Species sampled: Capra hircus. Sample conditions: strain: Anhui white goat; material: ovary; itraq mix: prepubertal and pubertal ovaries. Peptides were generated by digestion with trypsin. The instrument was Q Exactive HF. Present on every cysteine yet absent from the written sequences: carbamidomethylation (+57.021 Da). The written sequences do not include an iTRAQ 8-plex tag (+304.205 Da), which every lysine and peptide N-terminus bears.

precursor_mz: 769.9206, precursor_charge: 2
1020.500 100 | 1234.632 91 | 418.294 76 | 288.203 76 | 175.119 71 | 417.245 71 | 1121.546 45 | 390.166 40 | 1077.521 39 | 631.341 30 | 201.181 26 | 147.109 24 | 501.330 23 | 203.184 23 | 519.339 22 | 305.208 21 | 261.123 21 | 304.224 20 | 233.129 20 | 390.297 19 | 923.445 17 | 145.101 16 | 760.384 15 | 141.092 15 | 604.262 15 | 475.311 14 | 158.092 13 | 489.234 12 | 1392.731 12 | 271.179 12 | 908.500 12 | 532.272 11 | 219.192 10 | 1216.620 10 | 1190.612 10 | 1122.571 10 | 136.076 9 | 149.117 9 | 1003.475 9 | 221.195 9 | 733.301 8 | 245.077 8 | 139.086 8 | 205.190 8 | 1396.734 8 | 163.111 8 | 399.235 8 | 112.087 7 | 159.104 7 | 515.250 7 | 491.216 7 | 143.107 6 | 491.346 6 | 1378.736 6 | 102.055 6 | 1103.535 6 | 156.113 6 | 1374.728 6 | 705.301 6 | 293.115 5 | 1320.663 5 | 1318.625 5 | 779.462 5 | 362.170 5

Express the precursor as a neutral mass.
1537.827 Da, where the mass equals 2 times (m/z − 1.00728).

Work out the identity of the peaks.
y(8): 1020.500
b(1): 418.294
y(2): 288.203
y(1): 175.119
y(3): 417.245
y(9): 1121.546
int. PYE: 390.166
y(5): 631.341
b(2)-H2O: 501.330
b(2): 519.339
int. PY: 261.123
int. PY-CO: 233.129
a(1): 390.297
y(7): 923.445
y(6): 760.384
int. PYEVD: 604.262
y(1)-NH3: 158.092
int. PYEV: 489.234
y(2)-NH3: 271.179
b(5): 908.500
y(4): 532.272
imm Y: 136.076
y(8)-NH3: 1003.475
int. PYEVDE: 733.301
int. DE: 245.077
y(3)-H2O: 399.235
imm R-NH3: 112.087
y(4)-NH3: 515.250
int. TPYE: 491.216
a(2): 491.346
imm E: 102.055
y(9)-H2O: 1103.535
int. YE: 293.115
b(4): 779.462
int. TPY: 362.170

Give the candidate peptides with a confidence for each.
{"LTPYEVDELR": 0.99}

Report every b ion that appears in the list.
b1, b2, b4 and b5.

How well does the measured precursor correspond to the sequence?
The computed m/z is 769.9220; the error is therefore -1.8 ppm.